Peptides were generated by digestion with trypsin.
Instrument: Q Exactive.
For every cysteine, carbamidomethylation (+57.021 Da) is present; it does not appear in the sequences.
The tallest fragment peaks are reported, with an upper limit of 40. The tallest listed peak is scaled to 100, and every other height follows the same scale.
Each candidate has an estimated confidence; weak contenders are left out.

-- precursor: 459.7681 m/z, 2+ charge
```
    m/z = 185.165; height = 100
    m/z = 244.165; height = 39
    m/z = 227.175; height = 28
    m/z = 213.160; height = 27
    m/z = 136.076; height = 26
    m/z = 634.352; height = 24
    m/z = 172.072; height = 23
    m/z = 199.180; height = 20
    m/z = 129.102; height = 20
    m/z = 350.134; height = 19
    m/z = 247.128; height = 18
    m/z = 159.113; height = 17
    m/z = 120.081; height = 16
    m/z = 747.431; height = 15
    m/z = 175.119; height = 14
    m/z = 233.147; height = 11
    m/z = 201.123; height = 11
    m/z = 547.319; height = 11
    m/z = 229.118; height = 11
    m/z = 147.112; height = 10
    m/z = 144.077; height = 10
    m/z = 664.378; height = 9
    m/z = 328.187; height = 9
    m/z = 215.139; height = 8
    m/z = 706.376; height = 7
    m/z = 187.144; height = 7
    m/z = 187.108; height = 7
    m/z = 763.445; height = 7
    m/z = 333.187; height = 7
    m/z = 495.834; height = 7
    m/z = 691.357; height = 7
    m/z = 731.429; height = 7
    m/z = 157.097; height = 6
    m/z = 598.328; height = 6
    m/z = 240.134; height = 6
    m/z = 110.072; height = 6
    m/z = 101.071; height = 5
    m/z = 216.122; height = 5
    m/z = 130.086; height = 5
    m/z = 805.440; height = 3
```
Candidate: IVDAYIPK [98%]
Monoisotopic mass: 917.5222 Da | Cleavages seen: 5 of 7 | Measured neutral mass: 917.522 Da | Order taken from the database: A4-I6
Peak annotations: 185.165 = a2, 244.165 = y2, 213.160 = b2, 136.076 = immonium Y, 129.102 = y1-18, 350.134 = internal DAY, 147.112 = y1, 328.187 = b3, 706.376 = y6, 130.086 = y1-17, 805.440 = y7